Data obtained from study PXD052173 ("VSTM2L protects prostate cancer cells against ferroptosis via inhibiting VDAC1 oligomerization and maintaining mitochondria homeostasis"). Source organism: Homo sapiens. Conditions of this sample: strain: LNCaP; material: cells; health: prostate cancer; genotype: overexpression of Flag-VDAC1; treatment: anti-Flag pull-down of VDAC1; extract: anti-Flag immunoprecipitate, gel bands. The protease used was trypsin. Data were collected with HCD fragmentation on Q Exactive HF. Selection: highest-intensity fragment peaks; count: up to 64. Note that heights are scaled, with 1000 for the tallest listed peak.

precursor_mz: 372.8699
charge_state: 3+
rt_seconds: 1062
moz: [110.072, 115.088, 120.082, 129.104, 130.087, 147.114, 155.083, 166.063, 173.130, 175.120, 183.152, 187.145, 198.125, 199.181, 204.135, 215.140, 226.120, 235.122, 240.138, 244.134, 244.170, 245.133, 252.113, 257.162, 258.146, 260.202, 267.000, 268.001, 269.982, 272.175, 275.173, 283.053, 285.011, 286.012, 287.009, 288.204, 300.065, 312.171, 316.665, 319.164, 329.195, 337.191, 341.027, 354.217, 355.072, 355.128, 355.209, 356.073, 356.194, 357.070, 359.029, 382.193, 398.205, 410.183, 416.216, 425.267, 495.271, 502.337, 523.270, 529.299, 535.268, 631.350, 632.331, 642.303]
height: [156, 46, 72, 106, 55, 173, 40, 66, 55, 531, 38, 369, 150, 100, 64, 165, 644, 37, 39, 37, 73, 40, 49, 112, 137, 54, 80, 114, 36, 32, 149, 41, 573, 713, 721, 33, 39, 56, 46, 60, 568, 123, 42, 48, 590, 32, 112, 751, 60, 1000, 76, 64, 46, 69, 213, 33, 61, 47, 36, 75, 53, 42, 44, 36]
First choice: [+27.9949]-HPFIVNHPK
Confidence: long shot, 30%
Measured neutral mass: 1115.588 Da
Interpreted peaks:
* 110.072 = immonium H
* 120.082 = immonium F
* 129.104 = y1-H2O
* 130.087 = y1-NH3
* 147.114 = y1
* 166.063 = b1
* 235.122 = a2
* 244.170 = y2
* 354.217 = y6^2
* 382.193 = a3
* 410.183 = b3
* 495.271 = y4
* 523.270 = b4